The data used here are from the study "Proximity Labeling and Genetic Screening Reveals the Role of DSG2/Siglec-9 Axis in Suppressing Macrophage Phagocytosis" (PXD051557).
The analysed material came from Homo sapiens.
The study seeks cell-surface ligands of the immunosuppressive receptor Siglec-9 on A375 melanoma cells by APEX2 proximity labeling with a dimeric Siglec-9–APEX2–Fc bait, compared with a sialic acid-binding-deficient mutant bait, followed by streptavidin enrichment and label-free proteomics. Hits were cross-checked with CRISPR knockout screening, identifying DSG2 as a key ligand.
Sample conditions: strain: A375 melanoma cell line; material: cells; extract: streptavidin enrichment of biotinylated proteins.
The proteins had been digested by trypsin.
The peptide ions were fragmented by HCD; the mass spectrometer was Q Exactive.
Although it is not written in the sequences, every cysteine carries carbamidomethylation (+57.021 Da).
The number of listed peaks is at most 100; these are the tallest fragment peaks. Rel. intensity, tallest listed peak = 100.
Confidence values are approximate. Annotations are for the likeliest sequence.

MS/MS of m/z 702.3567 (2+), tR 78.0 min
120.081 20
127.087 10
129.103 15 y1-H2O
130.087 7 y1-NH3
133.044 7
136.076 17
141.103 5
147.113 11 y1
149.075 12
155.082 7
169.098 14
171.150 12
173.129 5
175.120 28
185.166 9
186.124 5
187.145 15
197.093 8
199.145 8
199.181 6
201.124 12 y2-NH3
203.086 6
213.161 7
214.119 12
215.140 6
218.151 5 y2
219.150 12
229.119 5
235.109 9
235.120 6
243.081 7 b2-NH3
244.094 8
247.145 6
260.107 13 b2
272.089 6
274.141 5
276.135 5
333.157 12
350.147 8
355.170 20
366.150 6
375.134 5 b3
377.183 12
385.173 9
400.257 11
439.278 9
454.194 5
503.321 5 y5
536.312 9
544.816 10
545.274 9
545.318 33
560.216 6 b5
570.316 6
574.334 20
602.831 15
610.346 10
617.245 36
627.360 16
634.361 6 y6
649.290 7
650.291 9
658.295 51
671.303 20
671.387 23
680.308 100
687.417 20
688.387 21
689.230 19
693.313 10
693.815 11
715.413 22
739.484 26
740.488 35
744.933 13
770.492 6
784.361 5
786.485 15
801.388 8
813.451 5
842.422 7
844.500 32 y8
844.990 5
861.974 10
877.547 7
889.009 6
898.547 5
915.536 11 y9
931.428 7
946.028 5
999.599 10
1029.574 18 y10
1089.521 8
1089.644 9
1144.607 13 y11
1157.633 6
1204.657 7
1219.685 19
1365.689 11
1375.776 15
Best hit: MQDNAPLMTALAK - 90%
Modifications: none
Monoisotopic mass: 1402.6949 Da
Explained intensity: 13%
Bonds covered: 8 of 12
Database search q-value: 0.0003
Source protein: Signal recognition particle receptor subunit alpha (SRPRA, P08240)